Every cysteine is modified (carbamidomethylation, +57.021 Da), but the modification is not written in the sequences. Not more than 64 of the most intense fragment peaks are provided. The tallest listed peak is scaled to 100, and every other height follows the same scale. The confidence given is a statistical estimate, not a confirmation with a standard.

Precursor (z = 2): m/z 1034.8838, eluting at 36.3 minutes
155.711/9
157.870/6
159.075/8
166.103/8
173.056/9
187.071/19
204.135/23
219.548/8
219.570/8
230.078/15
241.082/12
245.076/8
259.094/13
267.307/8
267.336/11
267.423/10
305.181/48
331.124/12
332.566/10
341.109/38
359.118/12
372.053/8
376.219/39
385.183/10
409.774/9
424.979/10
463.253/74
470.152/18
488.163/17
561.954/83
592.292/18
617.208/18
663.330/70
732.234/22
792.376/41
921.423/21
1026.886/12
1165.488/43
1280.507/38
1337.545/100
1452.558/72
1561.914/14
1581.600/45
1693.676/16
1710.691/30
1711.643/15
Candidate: GDGEEEDGDEDEEAESATGK
Estimated confidence: confident, 99%
Molecular formula: C78H117N21O45 | Theoretical neutral mass: 2067.7512 Da | Protein's organism: Homo sapiens | Order taken from the database: G1-D2, E10-D11, G19-K20
Labelled peaks:
155.711/9 <none>
157.870/6 <none>
159.075/8 <int SA>
166.103/8 <none>
173.056/9 <b2>
187.071/19 <int GE>
204.135/23 <y2>
219.548/8 <none>
219.570/8 <none>
230.078/15 <b3>
241.082/12 <int EE-H2O>
245.076/8 <int ED>
259.094/13 <int EE>
267.307/8 <none>
267.336/11 <none>
267.423/10 <none>
305.181/48 <y3>
331.124/12 <a4>
332.566/10 <none>
341.109/38 <b4-H2O>
359.118/12 <b4>
372.053/8 <none>
376.219/39 <y4>
385.183/10 <none>
409.774/9 <none>
424.979/10 <none>
463.253/74 <y5>
470.152/18 <b5-H2O>
488.163/17 <b5>
561.954/83 <none>
592.292/18 <y6>
617.208/18 <b6>
663.330/70 <y7>
732.234/22 <b7>
792.376/41 <y8>
921.423/21 <y9>
1026.886/12 <none>
1165.488/43 <y11>
1280.507/38 <y12>
1337.545/100 <y13>
1452.558/72 <y14>
1561.914/14 <none>
1581.600/45 <y15>
1693.676/16 <none>
1710.691/30 <none>
1711.643/15 <none>

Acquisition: Organism of origin: Homo sapiens. The sample: strain: NB4; material: cells; medium: RPMI-1640; method: label-free nanoLC-MS/MS, Q Exactive, Top10 HCD. Ions fragmented via HCD.